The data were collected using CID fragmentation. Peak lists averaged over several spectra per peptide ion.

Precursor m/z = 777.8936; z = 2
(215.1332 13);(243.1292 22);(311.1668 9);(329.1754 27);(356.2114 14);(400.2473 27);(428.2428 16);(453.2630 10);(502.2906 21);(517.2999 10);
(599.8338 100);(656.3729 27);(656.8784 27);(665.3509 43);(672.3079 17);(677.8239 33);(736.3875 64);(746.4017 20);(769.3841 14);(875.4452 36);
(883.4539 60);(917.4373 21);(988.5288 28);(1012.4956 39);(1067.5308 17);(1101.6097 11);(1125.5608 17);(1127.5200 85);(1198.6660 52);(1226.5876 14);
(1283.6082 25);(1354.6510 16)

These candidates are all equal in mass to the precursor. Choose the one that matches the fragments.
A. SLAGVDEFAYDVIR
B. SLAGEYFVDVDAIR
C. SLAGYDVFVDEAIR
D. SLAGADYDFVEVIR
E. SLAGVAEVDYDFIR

A
The b and y ion matches total 13 for A, 5 for B, 6 for C, 5 for D and 7 for E.

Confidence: very strong
Peak assignments: 311.1668 is b(4)-H2O, 329.1754 is b(4), 400.2473 is a(5), 428.2428 is b(5), 502.2906 is y(4), 665.3509 is y(5), 672.3079 is b(7), 677.8239 is y(12)++, 736.3875 is y(6), 883.4539 is y(7), 1012.4956 is y(8), 1127.5200 is y(9), 1226.5876 is y(10), 1283.6082 is y(11), 1354.6510 is y(12)